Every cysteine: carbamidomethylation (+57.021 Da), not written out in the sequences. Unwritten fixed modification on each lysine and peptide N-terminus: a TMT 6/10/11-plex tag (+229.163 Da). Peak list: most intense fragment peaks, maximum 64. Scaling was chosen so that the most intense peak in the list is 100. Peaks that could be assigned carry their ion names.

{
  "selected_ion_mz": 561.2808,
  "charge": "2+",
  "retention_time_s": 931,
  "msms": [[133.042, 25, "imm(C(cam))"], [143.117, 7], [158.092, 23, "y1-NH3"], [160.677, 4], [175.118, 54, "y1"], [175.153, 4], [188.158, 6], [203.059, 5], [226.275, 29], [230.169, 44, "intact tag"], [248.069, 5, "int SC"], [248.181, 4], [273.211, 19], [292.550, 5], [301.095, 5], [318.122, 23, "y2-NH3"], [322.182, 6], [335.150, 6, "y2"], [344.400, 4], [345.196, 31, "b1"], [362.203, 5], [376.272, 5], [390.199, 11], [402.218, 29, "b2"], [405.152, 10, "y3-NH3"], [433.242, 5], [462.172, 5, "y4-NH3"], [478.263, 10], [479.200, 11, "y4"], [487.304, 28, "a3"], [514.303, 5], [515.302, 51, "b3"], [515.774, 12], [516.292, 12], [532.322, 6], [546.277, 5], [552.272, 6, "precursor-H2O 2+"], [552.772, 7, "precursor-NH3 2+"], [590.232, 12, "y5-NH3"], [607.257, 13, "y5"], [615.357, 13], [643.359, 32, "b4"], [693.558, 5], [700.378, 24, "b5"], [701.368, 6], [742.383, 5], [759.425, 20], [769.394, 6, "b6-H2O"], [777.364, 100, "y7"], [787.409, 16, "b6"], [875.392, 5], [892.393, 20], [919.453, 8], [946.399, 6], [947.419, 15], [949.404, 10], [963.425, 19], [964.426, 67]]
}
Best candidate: DGIQGSCR
Certainty: high
Theoretical neutral mass: 1120.5498 Da
Share of listed intensity explained: 60%
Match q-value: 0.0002
Protein's organism: Homo sapiens
Neutral mass: 1120.547 Da

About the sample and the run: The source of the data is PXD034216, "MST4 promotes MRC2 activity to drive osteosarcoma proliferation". Taxon: Homo sapiens. Conditions of this sample: strain: SaOS-2; material: osteosarcoma cells; tmt mix: MST4 overexpression and empty vector control, three replicates each. Protein digestion was performed with trypsin. Recorded with HCD fragmentation (instrument: Orbitrap Fusion).